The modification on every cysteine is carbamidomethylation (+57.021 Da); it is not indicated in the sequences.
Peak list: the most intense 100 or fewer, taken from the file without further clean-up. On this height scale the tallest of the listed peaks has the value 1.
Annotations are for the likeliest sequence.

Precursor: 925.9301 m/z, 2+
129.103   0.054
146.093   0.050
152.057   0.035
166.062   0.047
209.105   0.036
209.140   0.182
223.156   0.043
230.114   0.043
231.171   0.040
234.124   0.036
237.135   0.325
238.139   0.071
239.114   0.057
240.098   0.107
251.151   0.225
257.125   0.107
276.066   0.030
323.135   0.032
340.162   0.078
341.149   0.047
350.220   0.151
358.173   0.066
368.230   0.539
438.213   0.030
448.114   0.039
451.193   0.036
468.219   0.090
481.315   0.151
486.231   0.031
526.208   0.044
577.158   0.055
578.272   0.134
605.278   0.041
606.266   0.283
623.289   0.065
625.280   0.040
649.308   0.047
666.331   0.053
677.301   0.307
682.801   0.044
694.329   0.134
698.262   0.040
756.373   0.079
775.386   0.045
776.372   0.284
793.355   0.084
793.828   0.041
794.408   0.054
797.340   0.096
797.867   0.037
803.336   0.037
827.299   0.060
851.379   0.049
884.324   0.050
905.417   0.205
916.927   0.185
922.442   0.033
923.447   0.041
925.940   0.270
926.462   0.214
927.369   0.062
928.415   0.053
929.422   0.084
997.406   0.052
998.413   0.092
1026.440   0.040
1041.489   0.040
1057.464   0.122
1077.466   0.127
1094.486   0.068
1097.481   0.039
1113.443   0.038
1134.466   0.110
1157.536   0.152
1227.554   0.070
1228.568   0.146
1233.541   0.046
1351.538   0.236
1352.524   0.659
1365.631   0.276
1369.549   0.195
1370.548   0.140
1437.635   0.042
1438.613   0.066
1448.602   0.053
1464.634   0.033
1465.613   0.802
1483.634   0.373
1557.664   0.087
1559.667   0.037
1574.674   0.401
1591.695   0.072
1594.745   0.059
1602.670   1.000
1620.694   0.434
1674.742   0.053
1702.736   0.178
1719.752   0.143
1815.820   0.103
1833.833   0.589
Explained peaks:
ion	m/z
y9	1041.489
b8	1026.440
y5-H2O	623.289
y6-H2O	694.329
y8-H2O	922.442
y13-H2O	1557.664
b6-NH3	793.355
precursor-H2O^2	916.927
Match: KFEEFQ[Deamidated]TDLAAHEER
Certainty: 25%
Runners-up: anything else [75%]
Precursor neutral mass: 1849.846 Da

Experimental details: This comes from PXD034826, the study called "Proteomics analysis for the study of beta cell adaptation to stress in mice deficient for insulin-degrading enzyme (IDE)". The sample was prepared from Mus musculus. The study asks how deficiency of insulin-degrading enzyme (IDE) affects protein homeostasis and the unfolded protein response in pancreatic beta cells. Islets from three IDE knockout and three wild-type non-obese diabetic (NOD) mice were compared by label-free proteomics, each sample injected three times. The sample: strain: NOD; material: pancreatic islets. The sample was digested using trypsin. Which instrument? timsTOF. Note that fragments of known charge are reported as if singly charged.